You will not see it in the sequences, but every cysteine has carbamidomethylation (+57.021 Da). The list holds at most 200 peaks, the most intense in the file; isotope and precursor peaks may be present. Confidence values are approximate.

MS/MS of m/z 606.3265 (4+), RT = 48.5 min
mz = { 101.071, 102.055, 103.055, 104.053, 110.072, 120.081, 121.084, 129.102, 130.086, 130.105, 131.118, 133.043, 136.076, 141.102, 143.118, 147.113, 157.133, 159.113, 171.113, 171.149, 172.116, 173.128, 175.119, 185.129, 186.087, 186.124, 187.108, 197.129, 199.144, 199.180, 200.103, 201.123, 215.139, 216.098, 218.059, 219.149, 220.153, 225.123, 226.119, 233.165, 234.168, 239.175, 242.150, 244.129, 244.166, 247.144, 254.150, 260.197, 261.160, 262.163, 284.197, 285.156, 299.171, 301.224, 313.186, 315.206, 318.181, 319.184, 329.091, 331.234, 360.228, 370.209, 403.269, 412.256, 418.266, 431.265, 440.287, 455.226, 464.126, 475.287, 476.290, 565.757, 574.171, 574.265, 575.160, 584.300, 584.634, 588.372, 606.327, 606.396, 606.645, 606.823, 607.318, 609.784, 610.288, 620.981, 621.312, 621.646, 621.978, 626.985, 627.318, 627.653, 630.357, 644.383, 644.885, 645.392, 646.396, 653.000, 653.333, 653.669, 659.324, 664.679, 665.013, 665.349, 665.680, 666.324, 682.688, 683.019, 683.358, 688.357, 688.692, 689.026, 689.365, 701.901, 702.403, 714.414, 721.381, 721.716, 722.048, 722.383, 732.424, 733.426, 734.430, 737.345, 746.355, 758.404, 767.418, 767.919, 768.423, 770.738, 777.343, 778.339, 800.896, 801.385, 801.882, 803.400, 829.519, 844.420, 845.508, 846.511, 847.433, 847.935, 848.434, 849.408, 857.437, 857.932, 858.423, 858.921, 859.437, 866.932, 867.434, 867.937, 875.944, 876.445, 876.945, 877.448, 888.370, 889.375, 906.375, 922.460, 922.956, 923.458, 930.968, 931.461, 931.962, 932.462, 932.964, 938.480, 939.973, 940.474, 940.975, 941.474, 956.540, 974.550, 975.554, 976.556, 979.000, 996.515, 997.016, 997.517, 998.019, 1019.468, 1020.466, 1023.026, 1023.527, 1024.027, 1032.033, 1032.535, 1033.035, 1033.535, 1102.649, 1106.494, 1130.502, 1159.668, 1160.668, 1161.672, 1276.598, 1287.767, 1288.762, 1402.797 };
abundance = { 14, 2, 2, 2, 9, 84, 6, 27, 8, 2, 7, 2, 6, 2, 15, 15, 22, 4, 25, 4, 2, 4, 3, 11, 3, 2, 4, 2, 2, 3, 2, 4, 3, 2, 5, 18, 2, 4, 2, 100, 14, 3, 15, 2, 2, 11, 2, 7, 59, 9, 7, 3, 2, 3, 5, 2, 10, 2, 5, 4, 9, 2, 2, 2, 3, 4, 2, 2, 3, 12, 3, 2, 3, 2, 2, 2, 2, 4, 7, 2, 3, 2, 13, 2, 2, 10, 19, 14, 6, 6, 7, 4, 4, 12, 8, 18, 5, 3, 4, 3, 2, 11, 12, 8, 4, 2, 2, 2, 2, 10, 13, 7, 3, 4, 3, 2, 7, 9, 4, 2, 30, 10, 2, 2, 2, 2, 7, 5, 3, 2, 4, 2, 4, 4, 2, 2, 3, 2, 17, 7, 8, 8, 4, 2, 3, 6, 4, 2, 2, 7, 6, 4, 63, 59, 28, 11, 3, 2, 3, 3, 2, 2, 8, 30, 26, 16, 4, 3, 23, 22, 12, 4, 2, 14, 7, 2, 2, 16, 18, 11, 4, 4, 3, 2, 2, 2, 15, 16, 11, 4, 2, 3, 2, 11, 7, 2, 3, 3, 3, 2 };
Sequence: LFVALQGCMDKGKELSGLGSALK (secure)
Calculated mass: 2421.2760 Da
Error: +0.4 ppm
Share of listed intensity explained: 83%
Taxon: Homo sapiens
Measured neutral mass: 2421.277 Da
Ion assignments:
imm(Q) 101.071
imm(E) 102.055
imm(M) 104.053
imm(F) 120.081
imm(F) iso1 121.084
y1-H2O 129.102
y1-NH3 130.086
y1-H2O iso1 130.105
imm(C(cam)) 133.043
internal VA-CO 143.118
y1 147.113
internal AL-CO 157.133
internal VA 171.113
internal VA iso1 172.116
internal AL 185.129
internal QG 186.087
internal KG 186.124
y4-NH3(2+) 201.123
internal GSA 216.098
internal GC 218.059
internal FV-CO 219.149
internal FV-CO iso1 220.153
a2 233.165
a2 iso1 234.168
internal LQ 242.150
internal DK 244.129
internal FV 247.144
y2 260.197
b2 261.160
b2 iso1 262.163
internal VAL 284.197
internal LQG 299.171
internal ALQ 313.186
internal FVA 318.181
internal FVA iso1 319.184
y3 331.234
b3 360.228
internal ALQG 370.209
a4 403.269
internal VALQ 412.256
y4 418.266
b4 431.265
internal GCMD 464.126
y5 475.287
y5 iso1 476.290
y17(3+) 584.300
y17(3+) iso1 584.634
y6 588.372
prec(4+) 606.327
y18(3+) 626.985
y18(3+) iso1 627.318
y18(3+) iso2 627.653
y13(2+) 644.383
y13(2+) iso1 644.885
y7 645.392
y7 iso1 646.396
y19(3+) 664.679
y19(3+) iso1 665.013
y19(3+) iso2 665.349
y19(3+) iso3 665.680
y20(3+) 688.357
y20(3+) iso1 688.692
y20(3+) iso2 689.026
y20(3+) iso3 689.365
y14(2+) 701.901
y14(2+) iso1 702.403
y8-H2O 714.414
y21(3+) 721.381
y21(3+) iso1 721.716
y21(3+) iso2 722.048
y21(3+) iso3 722.383
y8 732.424
y8 iso1 733.426
y8 iso2 734.430
y15(2+) 767.418
y15(2+) iso1 767.919
y15(2+) iso2 768.423
y9 845.508
y9 iso1 846.511
y16(2+) 847.433
y16(2+) iso1 847.935
y16(2+) iso2 848.434
y17-H2O(2+) 866.932
y17-H2O(2+) iso1 867.434
y17-H2O(2+) iso2 867.937
y17(2+) 875.944
y17(2+) iso1 876.445
y17(2+) iso2 876.945
y17(2+) iso3 877.448
y18-H2O(2+) 930.968
y18-NH3(2+) 931.461
y18-NH3(2+) iso1 931.962
y18-NH3(2+) iso2 932.462
y18-NH3(2+) iso3 932.964
y18(2+) 939.973
y18(2+) iso1 940.474
y18(2+) iso2 940.975
y18(2+) iso3 941.474
y10-H2O 956.540
y10 974.550
y10 iso1 975.554
y10 iso2 976.556
y19(2+) 996.515
y19(2+) iso1 997.016
y19(2+) iso2 997.517
y19(2+) iso3 998.019
y20-H2O(2+) 1023.026
y20-H2O(2+) iso1 1023.527
y20-H2O(2+) iso2 1024.027
y20(2+) 1032.033
y20(2+) iso1 1032.535
y20(2+) iso2 1033.035
y20(2+) iso3 1033.535
y11 1102.649
y12 1159.668
y12 iso1 1160.668
y12 iso2 1161.672
y13 1287.767
y13 iso1 1288.762
y14 1402.797

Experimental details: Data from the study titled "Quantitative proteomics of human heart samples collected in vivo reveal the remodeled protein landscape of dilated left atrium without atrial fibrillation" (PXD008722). Taxon: Homo sapiens. The sample: material: right atrium biopsy; clinical group: mitral valve regurgitation; fraction: 6. The protein sample was treated with trypsin for digestion. Setup: Q Exactive, HCD.